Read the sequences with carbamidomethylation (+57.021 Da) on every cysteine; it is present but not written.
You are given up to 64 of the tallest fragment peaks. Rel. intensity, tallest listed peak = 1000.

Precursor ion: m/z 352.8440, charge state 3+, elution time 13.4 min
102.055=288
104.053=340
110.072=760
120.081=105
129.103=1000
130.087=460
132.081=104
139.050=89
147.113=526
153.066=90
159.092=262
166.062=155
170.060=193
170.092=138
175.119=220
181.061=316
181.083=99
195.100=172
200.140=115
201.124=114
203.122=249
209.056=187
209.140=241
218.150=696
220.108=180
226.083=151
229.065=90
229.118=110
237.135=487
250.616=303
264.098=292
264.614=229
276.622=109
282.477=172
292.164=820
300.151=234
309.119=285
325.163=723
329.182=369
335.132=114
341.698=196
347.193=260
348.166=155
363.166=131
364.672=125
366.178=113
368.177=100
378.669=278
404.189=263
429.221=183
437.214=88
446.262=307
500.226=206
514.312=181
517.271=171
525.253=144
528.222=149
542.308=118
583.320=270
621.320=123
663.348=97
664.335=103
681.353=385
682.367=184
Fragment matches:
a_1 102.055
M immonium 104.053
H immonium 110.072
y_1-H2O 129.103
y_1-NH3 130.087
y_1 147.113
y_2-H2O 200.140
y_2-NH3 201.124
y_2 218.150
b_2-H2O 226.083
y_5 2+ 292.164
y_3-H2O 329.182
y_6 2+ 341.698
y_3 347.193
HVE-H2O internal 348.166
HVE internal 366.178
MVH internal 368.177
HVEA internal 437.214
y_4 446.262
y_5 583.320
Putative peptide: ENMVHVEAK
Estimated confidence: secure
Matched intensity: 45%
Bond coverage: 6 of 8
Source protein: Zona pellucida sperm-binding protein 3 (LOC100380781, A0A1S3KPB9)
Taxon: Salmo salar
Neutral mass: 1055.510 Da
Order not fixed by the main ion series: E1-M3

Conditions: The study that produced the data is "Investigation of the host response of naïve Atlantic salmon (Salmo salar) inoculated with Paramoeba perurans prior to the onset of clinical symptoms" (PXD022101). Source organism: Salmo salar. Recorded for this sample: material: blood serum. Digested with trypsin. The spectra come from Q Exactive, and fragmentation was by HCD.